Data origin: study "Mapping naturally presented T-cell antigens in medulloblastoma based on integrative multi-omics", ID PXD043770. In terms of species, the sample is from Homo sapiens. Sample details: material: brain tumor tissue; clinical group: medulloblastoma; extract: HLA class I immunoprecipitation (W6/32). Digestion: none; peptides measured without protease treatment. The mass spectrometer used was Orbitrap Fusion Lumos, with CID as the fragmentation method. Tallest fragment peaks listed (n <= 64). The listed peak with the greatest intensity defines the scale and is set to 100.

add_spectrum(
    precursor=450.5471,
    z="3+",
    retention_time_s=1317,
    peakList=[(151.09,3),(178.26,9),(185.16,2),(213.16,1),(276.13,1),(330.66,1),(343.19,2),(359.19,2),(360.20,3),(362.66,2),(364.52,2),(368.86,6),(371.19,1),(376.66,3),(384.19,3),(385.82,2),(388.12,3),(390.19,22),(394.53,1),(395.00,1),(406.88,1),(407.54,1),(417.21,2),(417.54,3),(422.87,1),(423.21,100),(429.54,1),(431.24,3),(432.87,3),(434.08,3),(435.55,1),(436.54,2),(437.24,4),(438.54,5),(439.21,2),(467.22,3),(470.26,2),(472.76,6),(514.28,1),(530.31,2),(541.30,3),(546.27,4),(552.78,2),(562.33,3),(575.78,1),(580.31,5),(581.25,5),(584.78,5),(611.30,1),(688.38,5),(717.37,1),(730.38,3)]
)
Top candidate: EEM(+15.99)ARHLREY [90%]
PTMs: oxidation on M3; Chemical formula: C56H88N18O19S; Calculated monoisotopic mass: 1348.6194 Da; Matched intensity: 16%; Cleavages seen: 8 of 9; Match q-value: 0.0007; Measured neutral mass: 1348.619 Da
Matched peaks: {"y7^2+": 472.76, "y4": 580.31, "b9^2+": 584.78, "y8^2+": 546.27, "y6^2+": 437.24, "b6-H2O^2+": 376.66, "b3-H2O": 388.12, "y3": 467.22, "y8^3+": 364.52, "y5^2+": 359.19, "y8-CH4SO^2+": 514.28, "b9-H2O^2+": 575.78, "y5": 717.37, "y9^3+": 407.54}